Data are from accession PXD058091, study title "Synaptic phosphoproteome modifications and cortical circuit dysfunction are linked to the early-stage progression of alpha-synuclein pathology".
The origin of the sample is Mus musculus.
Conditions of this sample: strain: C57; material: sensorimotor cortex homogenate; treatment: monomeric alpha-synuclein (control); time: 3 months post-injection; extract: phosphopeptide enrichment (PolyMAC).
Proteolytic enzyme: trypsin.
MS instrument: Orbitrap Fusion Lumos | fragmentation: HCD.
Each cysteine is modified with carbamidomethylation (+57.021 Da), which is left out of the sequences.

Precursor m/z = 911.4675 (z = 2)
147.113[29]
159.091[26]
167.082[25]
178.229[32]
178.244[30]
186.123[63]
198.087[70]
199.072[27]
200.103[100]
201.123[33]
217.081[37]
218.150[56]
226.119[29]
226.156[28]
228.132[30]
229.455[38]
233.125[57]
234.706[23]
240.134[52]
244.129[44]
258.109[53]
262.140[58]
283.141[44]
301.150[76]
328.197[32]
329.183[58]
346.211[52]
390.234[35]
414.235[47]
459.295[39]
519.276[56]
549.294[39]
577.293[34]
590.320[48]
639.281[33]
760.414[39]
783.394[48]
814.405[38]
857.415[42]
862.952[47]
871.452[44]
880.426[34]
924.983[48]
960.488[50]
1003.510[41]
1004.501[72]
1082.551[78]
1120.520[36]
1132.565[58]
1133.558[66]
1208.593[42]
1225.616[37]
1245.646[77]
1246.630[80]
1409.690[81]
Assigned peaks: y1 = 147.11, y2 = 262.14, y3 = 390.23, y4 = 519.28, y5 = 590.32, y7 = 760.41, y9 = 1003.51, y10 = 1132.57, y11 = 1245.65, b2 = 186.12, b3 = 301.15, b4 = 414.24, b5 = 577.29, y2-H2O = 244.13, y8-NH3 = 871.45, b3-H2O = 283.14, int. AEK = 329.18
Likeliest peptide: GKDLYLEDQGLAEKDK
Assignment confidence: 99%
Elemental formula: C79H128N20O29
Calculated mass: 1820.9156 Da
Error: +2.7 ppm
Cleavages seen: 12 of 15
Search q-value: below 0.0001
Protein's organism: Mus musculus